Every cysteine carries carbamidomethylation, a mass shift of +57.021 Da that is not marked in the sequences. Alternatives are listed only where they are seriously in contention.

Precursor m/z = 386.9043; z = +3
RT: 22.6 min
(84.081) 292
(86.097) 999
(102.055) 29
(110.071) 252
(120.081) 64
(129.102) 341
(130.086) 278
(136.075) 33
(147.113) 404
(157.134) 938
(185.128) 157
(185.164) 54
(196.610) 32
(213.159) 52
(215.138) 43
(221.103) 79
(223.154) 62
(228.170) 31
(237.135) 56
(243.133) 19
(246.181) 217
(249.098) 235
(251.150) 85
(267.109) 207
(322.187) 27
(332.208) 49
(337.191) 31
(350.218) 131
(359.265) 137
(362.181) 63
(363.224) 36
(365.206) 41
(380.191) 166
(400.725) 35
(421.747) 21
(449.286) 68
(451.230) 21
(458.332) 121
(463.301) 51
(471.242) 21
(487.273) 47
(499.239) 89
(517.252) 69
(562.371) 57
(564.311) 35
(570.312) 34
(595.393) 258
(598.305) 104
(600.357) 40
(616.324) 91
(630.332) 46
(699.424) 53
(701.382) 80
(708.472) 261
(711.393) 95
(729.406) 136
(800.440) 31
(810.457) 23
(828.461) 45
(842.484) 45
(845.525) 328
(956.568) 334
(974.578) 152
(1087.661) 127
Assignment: ALEHIHVLVK
Estimated probability: 99%
Elemental formula: C54H91N15O13
Monoisotopic mass: 1157.6921 Da
Share of listed intensity explained: 81%
Bond coverage: 8 of 9
Order taken from the database: E3-H4
Peak annotations: immonium L/I 86.10, a_2 157.13, y_1 147.11, y_1-H2O 129.10, y_8-H2O 956.57, immonium K-NH3 84.08, y_1-NH3 130.09, y_6 708.47, y_5 595.39, immonium H 110.07, int. EH-H2O 249.10, y_2 246.18, int. EH 267.11, int. LEH 380.19, b_2 185.13, y_8 974.58, y_3 359.27, int. IHV 350.22, y_9 1087.66, y_4 458.33, int. HI 251.15, int. EHIH 517.25, int. HVLV 449.29, int. LEH-H2O 362.18, int. HI-CO 223.15, int. HV 237.14, int. VL-CO 185.16, int. VL 213.16, int. IHVL 463.30, int. HIHV 487.27, int. LE-CO 215.14, y_9^3+ 363.22, b_5 564.31, b_7^2+ 400.73, y_2-H2O 228.17, b_7 800.44, immonium E 102.06, b_4 451.23, int. LE 243.13

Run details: Sample origin: Sordaria macrospora. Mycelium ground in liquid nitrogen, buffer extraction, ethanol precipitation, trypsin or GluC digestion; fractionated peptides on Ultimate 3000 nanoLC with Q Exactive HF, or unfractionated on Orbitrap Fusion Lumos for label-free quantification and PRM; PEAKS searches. Experimental condition: strain: R19027 (wild type); genotype: wild type; genome: PRJNA391581; material: mycelium; time: 7 days; medium: BMM liquid medium; method: trypsin digestion, pH 8. Digestion enzyme: trypsin.